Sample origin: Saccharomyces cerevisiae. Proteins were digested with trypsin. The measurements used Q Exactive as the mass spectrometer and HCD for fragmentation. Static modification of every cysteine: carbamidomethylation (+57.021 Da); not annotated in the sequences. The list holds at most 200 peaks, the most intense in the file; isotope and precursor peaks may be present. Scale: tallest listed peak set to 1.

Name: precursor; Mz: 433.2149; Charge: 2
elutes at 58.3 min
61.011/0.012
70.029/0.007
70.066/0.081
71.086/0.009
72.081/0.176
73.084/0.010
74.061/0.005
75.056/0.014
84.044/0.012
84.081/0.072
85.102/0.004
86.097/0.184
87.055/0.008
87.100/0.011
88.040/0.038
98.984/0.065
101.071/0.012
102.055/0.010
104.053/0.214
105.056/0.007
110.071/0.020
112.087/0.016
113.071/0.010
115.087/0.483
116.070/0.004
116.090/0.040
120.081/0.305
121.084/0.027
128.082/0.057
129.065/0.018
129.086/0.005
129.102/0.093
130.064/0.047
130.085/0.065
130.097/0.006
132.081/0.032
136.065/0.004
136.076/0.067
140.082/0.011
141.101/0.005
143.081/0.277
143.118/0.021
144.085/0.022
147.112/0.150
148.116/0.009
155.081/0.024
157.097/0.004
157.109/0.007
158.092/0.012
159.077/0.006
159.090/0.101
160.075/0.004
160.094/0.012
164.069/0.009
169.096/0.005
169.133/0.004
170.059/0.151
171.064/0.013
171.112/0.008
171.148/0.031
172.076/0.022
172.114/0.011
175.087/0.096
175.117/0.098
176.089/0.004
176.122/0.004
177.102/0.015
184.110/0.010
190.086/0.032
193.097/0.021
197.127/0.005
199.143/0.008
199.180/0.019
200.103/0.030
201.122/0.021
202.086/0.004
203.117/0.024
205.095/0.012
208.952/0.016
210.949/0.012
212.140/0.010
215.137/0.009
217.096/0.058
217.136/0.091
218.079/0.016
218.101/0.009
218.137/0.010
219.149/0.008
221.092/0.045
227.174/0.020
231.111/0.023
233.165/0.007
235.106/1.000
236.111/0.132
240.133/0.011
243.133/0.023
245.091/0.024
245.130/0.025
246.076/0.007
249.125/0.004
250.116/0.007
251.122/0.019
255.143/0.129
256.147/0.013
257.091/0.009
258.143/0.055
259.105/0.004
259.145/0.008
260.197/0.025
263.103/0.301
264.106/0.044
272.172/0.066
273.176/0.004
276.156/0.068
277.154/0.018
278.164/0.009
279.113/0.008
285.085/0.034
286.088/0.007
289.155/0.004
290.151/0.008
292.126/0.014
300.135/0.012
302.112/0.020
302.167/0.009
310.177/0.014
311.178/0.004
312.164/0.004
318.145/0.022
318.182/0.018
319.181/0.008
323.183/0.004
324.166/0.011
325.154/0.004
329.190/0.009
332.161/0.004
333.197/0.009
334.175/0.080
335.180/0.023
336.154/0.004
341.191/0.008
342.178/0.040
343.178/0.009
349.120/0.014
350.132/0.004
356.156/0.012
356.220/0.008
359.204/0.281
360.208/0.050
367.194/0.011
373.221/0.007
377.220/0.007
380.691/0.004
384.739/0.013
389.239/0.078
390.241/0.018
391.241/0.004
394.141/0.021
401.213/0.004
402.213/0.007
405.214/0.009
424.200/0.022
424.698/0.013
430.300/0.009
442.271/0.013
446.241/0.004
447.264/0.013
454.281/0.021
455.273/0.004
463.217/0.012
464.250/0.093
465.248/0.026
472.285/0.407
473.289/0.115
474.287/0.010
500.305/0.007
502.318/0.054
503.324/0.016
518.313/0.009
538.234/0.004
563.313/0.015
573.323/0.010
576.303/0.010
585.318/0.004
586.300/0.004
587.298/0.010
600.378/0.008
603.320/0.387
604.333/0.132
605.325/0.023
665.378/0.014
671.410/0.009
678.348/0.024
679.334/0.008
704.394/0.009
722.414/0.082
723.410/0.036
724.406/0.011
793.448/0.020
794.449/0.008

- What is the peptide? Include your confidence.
  DFMISPR
ID confidence: 0.99
Alternative assignments: none close

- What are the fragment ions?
  175.117 [y1 +R], 272.172 [y2 +P], 359.204 [y3 +S], 472.285 [y4 +I], 603.320 [y5 +M], 302.167 [y5++], 263.103 [b2 +DF], 394.141 [b3 +M], 157.109 [y1-H2O], 158.092 [y1-NH3], 255.143 [y2-NH3], 341.191 [y3-H2O], 342.178 [y3-NH3], 454.281 [y4-H2O], 585.318 [y5-H2O], 586.300 [y5-NH3], 367.194 [y6-NH3++], 245.091 [b2-H2O], 88.040 [a1], 235.106 [a2], 424.200 [parent-H2O++], 201.122 [internal-IS], 217.136 [internal-MI-CO], 245.130 [internal-MI], 251.122 [internal-FM-CO], 279.113 [internal-FM], 332.161 [internal-MIS], 70.066 [immonium P], 86.097 [immonium L/I], 104.053 [immonium M], 112.087 [immonium R-NH3], 120.081 [immonium F], 87.100 [immonium L/I isotope], 105.056 [immonium M isotope], 121.084 [immonium F isotope], 176.122 [y1 isotope], 218.137 [internal-MI-CO isotope], 236.111 [a2 isotope], 256.147 [y2-NH3 isotope], 264.106 [b2 isotope], 273.176 [y2 isotope], 360.208 [y3 isotope], 424.698 [parent-H2O++ isotope], 473.289 [y4 isotope]

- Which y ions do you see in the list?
  y1, y2, y3, y4 and y5.

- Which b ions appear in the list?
  b2 and b3.

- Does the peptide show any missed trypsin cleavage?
  No missed sites.

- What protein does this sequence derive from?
  Eukaryotic translation initiation factor 2 subunit gamma (GCD11, P32481), residues 308 to 314.